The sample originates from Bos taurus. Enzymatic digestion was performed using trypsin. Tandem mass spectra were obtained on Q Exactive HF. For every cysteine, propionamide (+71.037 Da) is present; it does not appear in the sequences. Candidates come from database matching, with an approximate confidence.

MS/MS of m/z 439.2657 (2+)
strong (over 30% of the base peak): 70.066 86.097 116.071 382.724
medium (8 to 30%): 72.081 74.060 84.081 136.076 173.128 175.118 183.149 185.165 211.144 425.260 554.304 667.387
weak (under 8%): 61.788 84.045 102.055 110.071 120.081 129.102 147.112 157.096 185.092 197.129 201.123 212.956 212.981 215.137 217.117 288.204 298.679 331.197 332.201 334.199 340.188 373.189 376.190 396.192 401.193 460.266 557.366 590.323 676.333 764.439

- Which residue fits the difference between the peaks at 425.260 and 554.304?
  That is a gap of 129.044, so it matches glutamate (E) (residue mass 129.043).

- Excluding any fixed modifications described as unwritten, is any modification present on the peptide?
  No, there is none to report.

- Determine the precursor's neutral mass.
  The neutral mass is 876.517 Da, from (m/z − 1.00728) × 2.

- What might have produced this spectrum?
  LPLEHLR
Confidence: confident, 99%

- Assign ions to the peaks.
  70.066 (imm(P)); 84.045 (imm(E-H2O)); 86.097 (imm(L/I)); 102.055 (imm(E)); 110.071 (imm(H)); 175.118 (y1); 183.149 (a2); 211.144 (b2); 288.204 (y2); 334.199 (y5++); 340.188 (int. PLE); 382.724 (y6++); 425.260 (y3); 554.304 (y4); 590.323 (b5); 667.387 (y5); 764.439 (y6)

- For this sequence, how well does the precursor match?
  The theoretical m/z is 439.2663, which gives an error of -1.5 ppm.